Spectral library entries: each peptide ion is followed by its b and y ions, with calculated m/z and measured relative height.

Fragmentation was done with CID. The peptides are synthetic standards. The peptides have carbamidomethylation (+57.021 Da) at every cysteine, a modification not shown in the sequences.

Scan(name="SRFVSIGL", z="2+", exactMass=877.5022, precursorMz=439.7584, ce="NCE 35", mz=[132.102,189.123,244.140,302.207,345.700,374.211,389.239,391.209,488.308,490.277,577.309,635.376,690.393,747.415], intensity=[60,470,40,140,10,150,310,20,20,430,180,60,1000,360], ion=["y1","y2","b2","y3","b6 2+","b7 2+","y4","b3","y5","b4","b5","y6","b6","b7"])

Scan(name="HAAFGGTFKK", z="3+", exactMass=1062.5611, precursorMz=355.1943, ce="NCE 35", mz=[147.113,209.103,211.642,242.619,262.166,275.208,280.140,290.676,319.187,392.721,422.276,427.209,428.240,459.235,463.758,484.230,523.324,541.252,580.345,637.367], intensity=[375,500,125,250,625,250,500,500,750,250,750,750,625,625,1000,500,375,375,125,250], ion=["y1","b2","y3 2+","b5 2+","y4 2+","y2","b3","y5 2+","y6 2+","y7 2+","y3","b4","y8 2+","b9 2+","y9 2+","b5","y4","b6","y5","y6"])

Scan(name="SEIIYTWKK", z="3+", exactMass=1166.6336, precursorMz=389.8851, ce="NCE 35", mz=[217.082,330.166,363.203,419.745,476.287,540.808,562.335,725.398], intensity=[140,20,30,80,1000,30,10,40], ion=["b2","b3","y5 2+","y6 2+","y7 2+","y8 2+","y4","y5"])

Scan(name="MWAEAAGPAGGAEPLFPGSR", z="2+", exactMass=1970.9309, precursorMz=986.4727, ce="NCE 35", mz=[318.127,389.164,416.225,518.207,544.280,563.294,589.244,628.325,656.836,660.281,676.378,692.354,717.302,727.873,773.430,792.394,814.355,827.913,885.392,902.473,920.952,942.414,973.510,999.435,1030.532,1070.472,1087.553,1158.590,1199.515,1255.643,1312.664,1383.702,1409.652,1454.739,1556.720,1583.781,1653.773,1654.818,1797.827], intensity=[10,30,690,30,20,180,60,40,20,180,10,20,160,30,930,50,10,90,130,210,20,100,60,30,150,140,260,20,610,610,790,300,180,130,1000,30,10,20,40], ion=["b2","b3","y4","b4","y11 2+","y5","b5","y13 2+","y14 2+","b6","y6","y15 2+","b7","y16 2+","y7","y17 2+","b8","y18 2+","b9","y8","y19 2+","b10","y9","b11","y10","b12","y11","y12","b13","y13","y14","y15","b15","y16","b16","y17","b17","y18","b19"])

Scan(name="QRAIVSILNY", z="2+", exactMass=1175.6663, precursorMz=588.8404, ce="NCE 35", mz=[182.081,285.167,296.124,356.204,384.740,409.208,441.282,469.288,498.303,522.292,524.811,568.357,609.324,655.389,708.393,768.473,881.557,892.514,995.600], intensity=[50,20,360,10,120,270,190,160,1000,70,20,410,170,130,80,710,710,20,50], ion=["y1","b2","y2","b3","b7 2+","y3","b8 2+","b4","b9 2+","y4","y9 2+","b5","y5","b6","y6","b7","b8","y8","b9"])

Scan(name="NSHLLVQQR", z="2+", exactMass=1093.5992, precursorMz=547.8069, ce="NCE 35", mz=[175.119,303.178,322.198,339.141,431.236,447.269,452.225,490.785,530.305,565.309,643.389,664.378,756.473,792.436,893.532,920.495], intensity=[10,90,30,110,150,1000,170,80,380,110,440,100,330,30,40,20], ion=["y1","y2","y5 2+","b3","y3","y7 2+","b4","y8 2+","y4","b5","y5","b6","y6","b7","y7","b8"])

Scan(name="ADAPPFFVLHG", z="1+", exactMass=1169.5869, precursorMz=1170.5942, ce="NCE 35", mz=[425.251,572.319,719.388,746.351,816.440,845.419,913.493,958.503,984.530,1095.562], intensity=[20,30,20,40,70,140,370,170,1000,640], ion=["y4","y5","y6","b7","y7","b8","y8","b9","y9","b10"])

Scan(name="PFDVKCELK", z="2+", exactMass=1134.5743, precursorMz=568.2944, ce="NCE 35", mz=[245.128,260.197,275.139,294.163,339.186,360.155,388.720,389.239,438.700,446.234,459.224,495.242,519.768,549.270,587.319,677.365,747.349,776.433,876.392,891.460,989.476,1038.529], intensity=[170,330,96,43,21,585,181,96,32,181,213,74,915,330,53,372,43,542,617,1000,426,202], ion=["b2","y2","y4 2+","b5 2+","y5 2+","b3","y6 2+","y3","b7 2+","y7 2+","b4","b8 2+","y8 2+","y4","b5","y5","b6","y6","b7","y7","b8","y8"])